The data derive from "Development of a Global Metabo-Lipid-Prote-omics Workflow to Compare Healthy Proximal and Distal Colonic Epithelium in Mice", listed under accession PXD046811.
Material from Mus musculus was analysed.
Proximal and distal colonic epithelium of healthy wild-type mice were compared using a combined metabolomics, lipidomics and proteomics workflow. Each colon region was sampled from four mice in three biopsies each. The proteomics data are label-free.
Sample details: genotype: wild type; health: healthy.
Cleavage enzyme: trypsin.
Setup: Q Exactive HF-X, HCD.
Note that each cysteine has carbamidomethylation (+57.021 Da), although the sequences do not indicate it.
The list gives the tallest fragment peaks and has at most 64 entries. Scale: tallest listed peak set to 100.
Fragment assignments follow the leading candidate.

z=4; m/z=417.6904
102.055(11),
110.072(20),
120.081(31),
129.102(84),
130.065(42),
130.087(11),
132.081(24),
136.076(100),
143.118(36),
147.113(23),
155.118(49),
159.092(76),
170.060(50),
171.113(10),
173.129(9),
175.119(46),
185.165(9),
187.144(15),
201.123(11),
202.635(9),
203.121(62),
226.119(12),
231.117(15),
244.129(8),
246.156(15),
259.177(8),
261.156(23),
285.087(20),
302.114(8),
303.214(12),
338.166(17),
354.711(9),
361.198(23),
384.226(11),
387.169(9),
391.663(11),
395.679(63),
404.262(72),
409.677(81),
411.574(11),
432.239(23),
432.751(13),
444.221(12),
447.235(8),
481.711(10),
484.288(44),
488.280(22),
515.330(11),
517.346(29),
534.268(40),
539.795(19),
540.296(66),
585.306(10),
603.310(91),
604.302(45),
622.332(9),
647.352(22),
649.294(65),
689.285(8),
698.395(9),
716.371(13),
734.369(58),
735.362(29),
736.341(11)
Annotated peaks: imm Y 136.076, imm W 159.092, y1+ 175.119, y3+ 432.239, y2+ 361.198, imm H 110.072, imm E 102.055, b7++ 391.663
Leading candidate: AHYGHSEYQYAWR [90%]
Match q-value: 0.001 | Protein's organism: Mus musculus
Probably co-isolated: IRVDYSITKR (3+, m/z 417.58): y2+ 303.214, y3+ 404.262, b4+ 484.288, y4+ 517.346, b5+ 647.352